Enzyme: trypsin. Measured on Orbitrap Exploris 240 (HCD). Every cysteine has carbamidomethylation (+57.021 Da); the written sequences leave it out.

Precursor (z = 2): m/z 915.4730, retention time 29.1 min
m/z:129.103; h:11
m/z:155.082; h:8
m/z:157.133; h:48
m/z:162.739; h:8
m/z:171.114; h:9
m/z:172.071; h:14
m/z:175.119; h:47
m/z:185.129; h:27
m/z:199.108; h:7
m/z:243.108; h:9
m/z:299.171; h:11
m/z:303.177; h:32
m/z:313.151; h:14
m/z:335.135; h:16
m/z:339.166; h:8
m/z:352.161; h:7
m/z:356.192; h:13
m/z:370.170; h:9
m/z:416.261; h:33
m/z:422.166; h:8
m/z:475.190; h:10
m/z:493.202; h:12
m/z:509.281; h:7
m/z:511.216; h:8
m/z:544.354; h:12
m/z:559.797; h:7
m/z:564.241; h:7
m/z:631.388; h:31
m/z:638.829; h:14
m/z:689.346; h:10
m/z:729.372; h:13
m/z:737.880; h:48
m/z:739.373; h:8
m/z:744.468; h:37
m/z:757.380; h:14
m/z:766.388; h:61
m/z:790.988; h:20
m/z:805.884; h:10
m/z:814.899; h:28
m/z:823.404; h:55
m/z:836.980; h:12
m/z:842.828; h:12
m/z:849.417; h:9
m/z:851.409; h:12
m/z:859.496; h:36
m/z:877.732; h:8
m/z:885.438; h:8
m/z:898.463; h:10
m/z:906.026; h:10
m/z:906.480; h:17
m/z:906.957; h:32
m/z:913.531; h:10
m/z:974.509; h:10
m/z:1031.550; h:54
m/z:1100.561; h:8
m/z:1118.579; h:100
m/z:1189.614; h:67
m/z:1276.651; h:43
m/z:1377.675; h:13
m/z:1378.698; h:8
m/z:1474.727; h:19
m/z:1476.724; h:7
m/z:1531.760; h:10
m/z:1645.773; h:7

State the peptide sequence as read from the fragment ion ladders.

Precursor (2+) at m/z 915.4730: neutral mass 1828.931 Da.

y ions read from the C-terminal end; the starting point is water plus a proton (19.018):
y1 175.119: +156.101 = R
y2 303.177: +128.058 = Q
y3 416.261: +113.084 = L/I
y4 544.354: +128.093 = K
y5 631.388: +87.034 = S
y6 744.468: +113.080 = L/I
y7 859.496: +115.028 = D
y8 974.509: +115.013 = D
y9 1031.550: +57.041 = G
y10 1118.579: +87.029 = S
y11 1189.614: +71.035 = A
y12 1276.651: +87.037 = S
y? 1531.760: +255.109 = residues left unassigned
Last y -> MH+ (whole peptide): 298.18 = residues left unassigned

b series | from N-terminus | start H+ (1.007):
b2 185.129: +184.122 = perhaps A + L/I (order unknown)
b3 299.171: +114.042 = N
b4 356.192: +57.021 = G

Given the precursor mass, the b ion at 356.192 and the y ion at 1276.651 break bonds that are 198.10 apart: perhaps P + T (order unknown)

These singly charged ions give only part of the sequence: (184.122 Da)NG(198.10 Da)SASGDDLSKLQR. L = Leu or Ile.

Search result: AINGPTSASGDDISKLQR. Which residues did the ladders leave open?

184.122 = AI (calculated 184.121)
198.10 = PT (calculated 198.100)
Peptide mass: 1828.928 Da (calculated).

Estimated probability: 0.99
Fragment assignments: 155.082 = int. GP | 157.133 = a2 | 171.114 = int. PT-28 | 172.071 = int. NG | 175.119 = y1 | 185.129 = b2 | 199.108 = int. PT | 299.171 = b3 | 303.177 = y2 | 339.166 = b4-17 | 356.192 = b4 | 370.170 = int. NGPT | 416.261 = y3 | 544.354 = y4 | 559.797 = y10(2+) | 631.388 = y5 | 638.829 = y12(2+) | 689.346 = y13(2+) | 729.372 = y14-17(2+) | 737.880 = y14(2+) | 744.468 = y6 | 757.380 = y15-18(2+) | 766.388 = y15(2+) | 814.899 = y16-17(2+) | 823.404 = y16(2+) | 859.496 = y7 | 906.480 = prec-18(2+) | 906.957 = prec-17(2+) | 974.509 = y8 | 1031.550 = y9 | 1100.561 = y10-18 | 1118.579 = y10 | 1189.614 = y11 | 1276.651 = y12 | 1377.675 = y13 | 1474.727 = y14 | 1531.760 = y15